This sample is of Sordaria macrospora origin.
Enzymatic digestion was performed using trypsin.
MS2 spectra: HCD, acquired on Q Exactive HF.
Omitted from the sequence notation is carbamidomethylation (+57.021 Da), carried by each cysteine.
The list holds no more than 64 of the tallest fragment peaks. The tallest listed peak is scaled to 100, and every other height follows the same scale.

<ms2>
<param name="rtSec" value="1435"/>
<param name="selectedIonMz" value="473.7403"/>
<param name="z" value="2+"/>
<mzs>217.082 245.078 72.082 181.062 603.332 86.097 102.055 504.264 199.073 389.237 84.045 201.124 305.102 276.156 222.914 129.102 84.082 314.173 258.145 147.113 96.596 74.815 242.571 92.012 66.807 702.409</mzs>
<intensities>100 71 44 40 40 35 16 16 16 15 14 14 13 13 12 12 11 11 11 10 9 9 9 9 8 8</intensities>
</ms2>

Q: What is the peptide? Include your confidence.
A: DEVVDLEK, 0.99

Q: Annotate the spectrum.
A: Imm-V at 72.082, Imm-E-H2O at 84.045, Imm-K-NH3 at 84.082, Imm-L/I at 86.097, Imm-E at 102.055, y1-H2O at 129.102, y1 at 147.113, a2 at 217.082, b2 at 245.078, y2-H2O at 258.145, y2 at 276.156, int VVD at 314.173, y3 at 389.237, y4 at 504.264, y5 at 603.332, y6 at 702.409

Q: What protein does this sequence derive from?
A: 5-methyltetrahydropteroyltriglutamate--homocysteine S-methyltransferase (SMACR_05345, A0A8S8ZWH3), residues 593 to 600.

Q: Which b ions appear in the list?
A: b2.